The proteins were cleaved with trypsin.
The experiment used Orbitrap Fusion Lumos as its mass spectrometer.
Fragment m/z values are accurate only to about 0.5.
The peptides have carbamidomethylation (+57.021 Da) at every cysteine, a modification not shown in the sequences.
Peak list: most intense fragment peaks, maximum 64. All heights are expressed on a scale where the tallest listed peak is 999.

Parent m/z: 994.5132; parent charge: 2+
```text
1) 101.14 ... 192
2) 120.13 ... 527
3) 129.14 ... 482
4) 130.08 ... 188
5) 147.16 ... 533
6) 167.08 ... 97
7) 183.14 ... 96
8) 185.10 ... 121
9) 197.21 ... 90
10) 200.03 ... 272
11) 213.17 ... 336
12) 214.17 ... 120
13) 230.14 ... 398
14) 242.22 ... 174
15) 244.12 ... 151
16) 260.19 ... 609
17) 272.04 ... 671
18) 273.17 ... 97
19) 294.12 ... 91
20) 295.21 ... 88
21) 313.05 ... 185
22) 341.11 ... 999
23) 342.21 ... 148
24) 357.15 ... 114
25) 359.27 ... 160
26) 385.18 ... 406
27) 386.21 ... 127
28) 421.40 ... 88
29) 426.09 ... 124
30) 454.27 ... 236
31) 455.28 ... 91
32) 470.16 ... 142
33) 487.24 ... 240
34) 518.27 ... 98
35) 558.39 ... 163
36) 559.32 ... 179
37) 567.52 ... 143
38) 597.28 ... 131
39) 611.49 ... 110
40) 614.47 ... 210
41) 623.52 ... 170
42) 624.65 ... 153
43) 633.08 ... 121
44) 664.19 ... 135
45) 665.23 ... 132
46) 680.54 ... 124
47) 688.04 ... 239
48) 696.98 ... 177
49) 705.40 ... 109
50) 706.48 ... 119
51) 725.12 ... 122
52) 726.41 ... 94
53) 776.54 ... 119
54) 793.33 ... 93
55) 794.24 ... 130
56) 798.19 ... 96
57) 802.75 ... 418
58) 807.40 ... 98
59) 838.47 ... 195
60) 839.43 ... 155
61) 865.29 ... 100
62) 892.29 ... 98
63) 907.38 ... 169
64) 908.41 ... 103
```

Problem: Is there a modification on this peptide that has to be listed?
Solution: Reportable modification: yes; cyclisation to pyroglutamate on the N-terminus.

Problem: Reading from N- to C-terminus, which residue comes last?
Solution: It is lysine (K).

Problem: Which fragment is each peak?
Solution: 272.04 is b2, 260.19 is y2, 147.16 is y1, 120.13 is immonium F, 129.14 is y1-H2O, 802.75 is y14++, 385.18 is b3, 487.24 is y4, 454.27 is y8++ or a4, 838.47 is b7, 242.22 is y2-H2O, 558.39 is y5, 359.27 is y3, 244.12 is a2, 597.28 is b5, 386.21 is b3 M+1, 357.15 is a3, 705.40 is y6

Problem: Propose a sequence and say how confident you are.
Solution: [-17.0265]-QCLPDQLKDTTFAQVLK
Confidence: 0.99

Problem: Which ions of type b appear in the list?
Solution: b2, b3, b5 and b7.

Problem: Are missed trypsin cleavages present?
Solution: 1: after K8.